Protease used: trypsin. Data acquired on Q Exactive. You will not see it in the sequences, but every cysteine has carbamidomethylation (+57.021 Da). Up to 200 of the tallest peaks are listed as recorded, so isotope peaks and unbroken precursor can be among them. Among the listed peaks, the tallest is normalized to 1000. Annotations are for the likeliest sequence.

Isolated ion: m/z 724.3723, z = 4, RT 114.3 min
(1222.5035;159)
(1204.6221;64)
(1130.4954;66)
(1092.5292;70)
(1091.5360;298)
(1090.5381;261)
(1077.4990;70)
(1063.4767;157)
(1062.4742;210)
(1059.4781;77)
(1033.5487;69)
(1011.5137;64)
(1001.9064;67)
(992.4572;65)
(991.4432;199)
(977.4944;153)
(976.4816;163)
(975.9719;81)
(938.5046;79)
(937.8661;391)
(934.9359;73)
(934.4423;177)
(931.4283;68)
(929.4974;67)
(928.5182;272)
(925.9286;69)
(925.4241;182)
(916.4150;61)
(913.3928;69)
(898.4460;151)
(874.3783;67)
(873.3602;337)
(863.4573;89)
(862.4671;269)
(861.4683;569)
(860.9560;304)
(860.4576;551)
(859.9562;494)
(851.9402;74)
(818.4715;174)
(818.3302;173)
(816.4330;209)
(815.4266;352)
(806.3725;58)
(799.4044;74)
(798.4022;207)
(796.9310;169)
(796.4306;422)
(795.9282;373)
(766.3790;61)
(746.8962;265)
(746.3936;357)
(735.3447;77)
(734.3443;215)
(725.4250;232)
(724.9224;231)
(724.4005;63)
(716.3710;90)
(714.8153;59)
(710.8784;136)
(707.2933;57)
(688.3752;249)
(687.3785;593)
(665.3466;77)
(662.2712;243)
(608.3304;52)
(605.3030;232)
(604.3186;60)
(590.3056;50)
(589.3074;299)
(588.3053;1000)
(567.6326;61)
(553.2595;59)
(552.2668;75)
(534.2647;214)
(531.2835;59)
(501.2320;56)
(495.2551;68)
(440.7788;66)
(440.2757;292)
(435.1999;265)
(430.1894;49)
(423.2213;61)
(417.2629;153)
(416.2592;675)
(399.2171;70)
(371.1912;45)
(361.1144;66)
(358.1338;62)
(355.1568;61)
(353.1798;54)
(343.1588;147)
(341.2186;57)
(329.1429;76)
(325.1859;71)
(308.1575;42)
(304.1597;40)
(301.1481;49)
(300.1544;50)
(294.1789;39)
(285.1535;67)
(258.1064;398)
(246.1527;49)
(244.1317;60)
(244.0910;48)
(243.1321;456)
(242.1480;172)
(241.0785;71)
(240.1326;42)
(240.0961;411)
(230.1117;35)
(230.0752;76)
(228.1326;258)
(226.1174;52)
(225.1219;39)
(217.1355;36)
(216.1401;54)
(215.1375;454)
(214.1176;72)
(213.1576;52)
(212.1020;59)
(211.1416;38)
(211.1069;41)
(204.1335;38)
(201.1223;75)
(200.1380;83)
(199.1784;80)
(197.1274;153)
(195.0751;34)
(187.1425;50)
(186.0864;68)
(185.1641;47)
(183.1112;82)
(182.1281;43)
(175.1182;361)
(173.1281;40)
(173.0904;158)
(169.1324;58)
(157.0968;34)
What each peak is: nothing assigned
Match: no confident match